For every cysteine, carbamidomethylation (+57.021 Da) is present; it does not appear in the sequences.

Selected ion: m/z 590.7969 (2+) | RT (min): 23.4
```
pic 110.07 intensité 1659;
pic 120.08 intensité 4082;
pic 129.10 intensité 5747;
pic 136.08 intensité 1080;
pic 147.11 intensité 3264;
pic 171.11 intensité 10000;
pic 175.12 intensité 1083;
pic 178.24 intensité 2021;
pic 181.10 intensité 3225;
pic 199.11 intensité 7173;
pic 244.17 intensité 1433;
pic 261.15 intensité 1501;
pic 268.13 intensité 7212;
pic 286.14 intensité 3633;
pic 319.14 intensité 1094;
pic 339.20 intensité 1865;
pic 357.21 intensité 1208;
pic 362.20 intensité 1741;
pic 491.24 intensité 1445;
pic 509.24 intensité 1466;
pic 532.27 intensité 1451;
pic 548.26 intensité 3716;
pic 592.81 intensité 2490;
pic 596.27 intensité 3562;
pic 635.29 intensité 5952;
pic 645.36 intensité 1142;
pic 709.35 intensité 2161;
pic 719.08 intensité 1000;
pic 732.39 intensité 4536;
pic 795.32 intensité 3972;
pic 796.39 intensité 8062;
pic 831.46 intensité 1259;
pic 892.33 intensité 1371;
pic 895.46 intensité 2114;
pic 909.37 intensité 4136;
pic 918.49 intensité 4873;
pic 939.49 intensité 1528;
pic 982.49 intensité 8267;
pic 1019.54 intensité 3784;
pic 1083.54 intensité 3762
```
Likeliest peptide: PTSVSLSM(ox)TNK - 0.99
Modifications: oxidation on M8; Formula: C48H85N13O19S; Monoisotopic mass: 1179.5805 Da; Bond coverage: 10 of 10; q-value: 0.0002; Measured neutral mass: 1179.579 Da
Annotated peaks:
```
pic 110.07 intensité 1659 <?>;
pic 120.08 intensité 4082 <?>;
pic 129.10 intensité 5747 <y1-H2O>;
pic 136.08 intensité 1080 <?>;
pic 147.11 intensité 3264 <y1>;
pic 171.11 intensité 10000 <a2>;
pic 175.12 intensité 1083 <?>;
pic 178.24 intensité 2021 <?>;
pic 181.10 intensité 3225 <b2-H2O>;
pic 199.11 intensité 7173 <b2>;
pic 244.17 intensité 1433 <?>;
pic 261.15 intensité 1501 <y2>;
pic 268.13 intensité 7212 <b3-H2O>;
pic 286.14 intensité 3633 <b3>;
pic 319.14 intensité 1094 <?>;
pic 339.20 intensité 1865 <?>;
pic 357.21 intensité 1208 <?>;
pic 362.20 intensité 1741 <y3>;
pic 491.24 intensité 1445 <?>;
pic 509.24 intensité 1466 <y4>;
pic 532.27 intensité 1451 <y5-CH4SO>;
pic 548.26 intensité 3716 <?>;
pic 592.81 intensité 2490 <?>;
pic 596.27 intensité 3562 <y5>;
pic 635.29 intensité 5952 <?>;
pic 645.36 intensité 1142 <y6-CH4SO>;
pic 709.35 intensité 2161 <y6>;
pic 719.08 intensité 1000 <?>;
pic 732.39 intensité 4536 <y7-CH4SO>;
pic 795.32 intensité 3972 <?>;
pic 796.39 intensité 8062 <y7>;
pic 831.46 intensité 1259 <y8-CH4SO>;
pic 892.33 intensité 1371 <?>;
pic 895.46 intensité 2114 <y8>;
pic 909.37 intensité 4136 <?>;
pic 918.49 intensité 4873 <y9-CH4SO>;
pic 939.49 intensité 1528 <?>;
pic 982.49 intensité 8267 <y9>;
pic 1019.54 intensité 3784 <y10-CH4SO>;
pic 1083.54 intensité 3762 <y10>
```

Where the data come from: The sample was obtained from Prevotella intermedia ATCC 25611 = DSM 20706. Recorded for this sample: strain: ATCC 25611; medium: brain-heart infusion and tryptic soy broth with hemin, vitamin K and cysteine; time: 24 h growth. The peptides result from digestion with trypsin. Data were collected on Orbitrap Fusion Lumos.